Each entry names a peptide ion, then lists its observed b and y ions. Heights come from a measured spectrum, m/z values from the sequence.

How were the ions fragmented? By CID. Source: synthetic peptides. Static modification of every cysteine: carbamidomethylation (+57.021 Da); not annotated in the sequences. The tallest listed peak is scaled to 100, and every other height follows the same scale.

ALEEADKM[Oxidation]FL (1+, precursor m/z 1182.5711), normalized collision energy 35
426.206 = 6 y3
443.214 = 7 b4
514.251 = 15 b5
554.301 = 20 y4
629.278 = 48 b6
669.328 = 16 y5
740.365 = 18 y6
757.373 = 49 b7
869.407 = 19 y7
904.408 = 83 b8
998.450 = 13 y8
1051.476 = 100 b9
1111.534 = 1 y9

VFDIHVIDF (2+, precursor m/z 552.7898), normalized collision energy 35
166.086 = 32 y1
247.144 = 14 b2
281.113 = 36 y2
306.661 = 4 b5^2
362.171 = 6 b3
372.208 = 6 y6^2
394.197 = 5 y3
470.250 = 100 b8^2
475.255 = 15 b4
493.266 = 14 y4
503.256 = 13 y8^2
630.325 = 9 y5
711.382 = 14 b6
743.409 = 7 y6
824.466 = 62 b7
858.436 = 43 y7
939.493 = 60 b8
1005.504 = 7 y8

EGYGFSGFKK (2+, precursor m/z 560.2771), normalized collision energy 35
187.071 = 5 b2
275.208 = 9 y2
350.135 = 4 b3
357.203 = 3 y6^2
385.713 = 14 y7^2
407.156 = 1 b4
422.276 = 5 y3
467.245 = 49 y8^2
479.298 = 21 y4
487.224 = 1 b9^2
495.756 = 100 y9^2
554.225 = 4 b5
566.330 = 43 y5
641.257 = 1 b6
698.278 = 1 b7
713.398 = 28 y6
770.420 = 59 y7
845.346 = 6 b8
933.483 = 10 y8
973.441 = 20 b9
990.504 = 3 y9

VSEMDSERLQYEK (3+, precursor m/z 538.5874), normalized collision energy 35
187.108 = 5 b2
276.155 = 1 y2
284.142 = 1 y4^2
316.150 = 1 b3
418.735 = 1 y6^2
439.219 = 1 y3
447.191 = 1 b4
467.700 = 1 b8^2
483.256 = 1 y7^2
524.242 = 1 b9^2
526.772 = 12 y8^2
562.218 = 1 b5
567.277 = 1 y4
584.286 = 9 y9^2
649.250 = 1 b6
649.806 = 24 y10^2
669.803 = 1 b11^2
680.361 = 1 y5
714.327 = 68 y11^2
734.325 = 1 b12^2
757.843 = 100 y12^2
778.292 = 1 b7
836.462 = 1 y6
934.393 = 1 b8
1047.478 = 1 b9
1052.537 = 1 y8
1167.564 = 1 y9
1175.536 = 1 b10

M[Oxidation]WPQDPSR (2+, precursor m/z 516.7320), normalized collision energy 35
175.119 = 4 y1
262.151 = 1 y2
334.122 = 33 b2
350.175 = 4 y6^2
359.204 = 20 y3
431.175 = 1 b3
443.214 = 1 y7^2
474.231 = 4 y4
559.233 = 2 b4
602.289 = 3 y5
674.260 = 12 b5
699.342 = 100 y6
771.313 = 1 b6
858.345 = 1 b7
885.421 = 1 y7

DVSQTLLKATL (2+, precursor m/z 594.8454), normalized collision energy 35
215.103 = 4 b2
233.150 = 13 y2
273.186 = 1 y5^2
302.135 = 2 b3
304.187 = 6 y3
380.252 = 1 y7^2
430.193 = 2 b4
432.282 = 25 y4
443.256 = 6 b8^2
444.282 = 1 y8^2
478.774 = 12 b9^2
487.798 = 12 y9^2
529.298 = 100 b10^2
531.241 = 6 b5
537.332 = 2 y10^2
545.366 = 19 y5
644.325 = 11 b6
658.450 = 8 y6
757.409 = 26 b7
759.497 = 11 y7
885.504 = 13 b8
887.556 = 3 y8
956.541 = 39 b9
974.588 = 8 y9
1057.589 = 16 b10
1073.656 = 1 y10

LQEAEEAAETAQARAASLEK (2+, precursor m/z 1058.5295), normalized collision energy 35
371.193 = 3 b3
389.239 = 6 y3
442.230 = 7 b4
476.271 = 19 y4
547.309 = 4 y5
571.272 = 5 b5
573.317 = 2 y11^2
618.346 = 11 y6
673.357 = 6 y13^2
700.315 = 10 b6
708.876 = 6 y14^2
749.860 = 1 b14^2
771.352 = 17 b7
773.397 = 17 y15^2
774.447 = 29 y7
785.379 = 6 b15^2
820.897 = 4 b16^2
837.918 = 13 y16^2
842.389 = 18 b8
845.484 = 48 y8
864.413 = 12 b17^2
873.437 = 50 y17^2
920.955 = 8 b18^2
937.958 = 56 y18^2
971.432 = 31 b9
973.543 = 52 y9
985.477 = 14 b19^2
1001.987 = 17 y19^2
1044.580 = 40 y10
1072.479 = 6 b10
1143.516 = 3 b11
1145.627 = 98 y11
1271.575 = 12 b12
1274.670 = 84 y12
1342.612 = 6 b13
1345.707 = 85 y13
1416.744 = 100 y14
1498.713 = 22 b14
1545.787 = 44 y15
1569.750 = 14 b15
1640.787 = 51 b16
1674.829 = 16 y16
1727.819 = 20 b17
1745.866 = 14 y17
1840.904 = 20 b18
1874.909 = 15 y18
1969.946 = 11 b19